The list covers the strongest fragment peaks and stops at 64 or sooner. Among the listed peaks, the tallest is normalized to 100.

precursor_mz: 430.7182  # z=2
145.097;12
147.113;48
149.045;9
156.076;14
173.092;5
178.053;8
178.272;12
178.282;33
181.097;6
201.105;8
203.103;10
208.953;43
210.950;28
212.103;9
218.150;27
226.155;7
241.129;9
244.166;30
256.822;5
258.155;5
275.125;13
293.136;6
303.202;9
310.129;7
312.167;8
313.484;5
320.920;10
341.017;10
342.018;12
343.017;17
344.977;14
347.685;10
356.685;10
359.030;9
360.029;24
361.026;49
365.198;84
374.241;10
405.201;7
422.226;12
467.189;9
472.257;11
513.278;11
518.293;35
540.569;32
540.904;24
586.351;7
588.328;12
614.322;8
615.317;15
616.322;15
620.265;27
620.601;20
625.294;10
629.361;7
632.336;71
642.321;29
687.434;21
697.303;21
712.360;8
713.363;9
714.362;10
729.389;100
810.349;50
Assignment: MPNGSAGVK 99%
Modifications: none
Mass error: -0.4 ppm
Share of listed intensity explained: 34%
Backbone bonds with an ion: 6 of 8
Source protein: Heat shock 70 kDa protein 4L (HSPA4L, O95757)
Residues: 94-102
Order taken from the database: G4-S5, G7-V8
Peak labels: 147.113 (y(1)) | 201.105 (a(2)) | 303.202 (y(3)) | 356.685 (y(8)-NH3^2) | 365.198 (y(8)^2) | 374.241 (y(4)) | 518.293 (y(6)) | 614.322 (y(7)-H2O) | 632.336 (y(7)) | 697.303 (b(8)-NH3) | 712.360 (y(8)-NH3) | 729.389 (y(8))

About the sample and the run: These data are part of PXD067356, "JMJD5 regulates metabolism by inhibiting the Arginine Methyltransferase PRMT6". The study's record names Homo sapiens and Mus musculus. Recorded for this sample: genotype: JMJD5 catalytically dead mutant. Digested with trypsin. Instrument: Orbitrap Fusion Lumos; fragmentation: HCD.